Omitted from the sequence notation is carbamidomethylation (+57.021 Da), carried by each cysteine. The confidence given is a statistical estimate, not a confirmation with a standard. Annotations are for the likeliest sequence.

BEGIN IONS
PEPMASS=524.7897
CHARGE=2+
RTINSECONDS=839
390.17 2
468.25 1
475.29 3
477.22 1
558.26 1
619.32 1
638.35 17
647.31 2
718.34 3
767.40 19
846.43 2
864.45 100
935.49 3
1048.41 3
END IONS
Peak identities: 475.29 y_5, 638.35 y_6, 767.40 y_7, 864.45 y_8, 935.49 y_9, 468.25 y_9^2, 846.43 y_8-18, 390.17 internal PEY, 647.31 internal PEYSVA
Likeliest peptide: LAPEYSVAAK
Est. probability: 99%
Could also be: none close
Mods: none | Precursor error: +4.6 ppm | Explained intensity: 94% | Cleavages seen: 5 of 9 | Measured neutral mass: 1047.565 Da | Stretches of unproven order: S6-K10

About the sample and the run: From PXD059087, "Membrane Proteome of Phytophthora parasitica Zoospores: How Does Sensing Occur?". Species sampled: Phytophthora nicotianae. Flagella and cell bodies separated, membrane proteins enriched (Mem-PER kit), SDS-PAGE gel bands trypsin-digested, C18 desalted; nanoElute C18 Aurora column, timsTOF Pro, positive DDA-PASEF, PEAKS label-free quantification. Experimental condition: material: zoospore flagella membrane fraction; time: zoospore stage; medium: V8 liquid medium, then 2% water agar for 7 days, zoospores released in water; extract: membrane-enriched (Mem-PER), SDS-PAGE gel band in-gel tryptic digest. Peptides were produced with trypsin as the protease. Mass spectrometer: timsTOF Pro.